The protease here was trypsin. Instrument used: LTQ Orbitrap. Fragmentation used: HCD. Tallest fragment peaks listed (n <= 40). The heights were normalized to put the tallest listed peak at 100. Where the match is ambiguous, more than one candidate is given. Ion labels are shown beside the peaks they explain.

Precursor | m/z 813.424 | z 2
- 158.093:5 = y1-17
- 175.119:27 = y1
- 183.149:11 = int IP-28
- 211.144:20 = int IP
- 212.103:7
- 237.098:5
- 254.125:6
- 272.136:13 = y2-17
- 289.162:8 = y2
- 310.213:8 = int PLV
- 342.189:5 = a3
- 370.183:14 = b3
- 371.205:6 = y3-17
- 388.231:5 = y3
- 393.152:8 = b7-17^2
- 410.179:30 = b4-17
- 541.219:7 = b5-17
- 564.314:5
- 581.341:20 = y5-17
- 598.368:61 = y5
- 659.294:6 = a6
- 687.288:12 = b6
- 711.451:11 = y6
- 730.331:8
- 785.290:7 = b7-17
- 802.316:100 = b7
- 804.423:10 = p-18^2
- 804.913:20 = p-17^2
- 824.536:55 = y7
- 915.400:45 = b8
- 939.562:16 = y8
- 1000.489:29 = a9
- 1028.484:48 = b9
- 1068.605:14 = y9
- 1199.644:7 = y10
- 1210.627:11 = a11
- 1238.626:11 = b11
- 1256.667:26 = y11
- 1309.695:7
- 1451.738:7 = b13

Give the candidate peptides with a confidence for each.
[Acetyl]-GNRGMEDLIPLVNR [0.99]

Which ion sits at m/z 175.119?
m/z 175.119 is identified as y1, representing the last residue (R), charge 1+.

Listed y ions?
y1, y2, y3, y5, y6, y7, y8, y9, y10 and y11.

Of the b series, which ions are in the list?
b3, b6, b7, b8, b9, b11 and b13.

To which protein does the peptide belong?
Dynamin-1 (Dnm1, P39053), residues 2 to 15.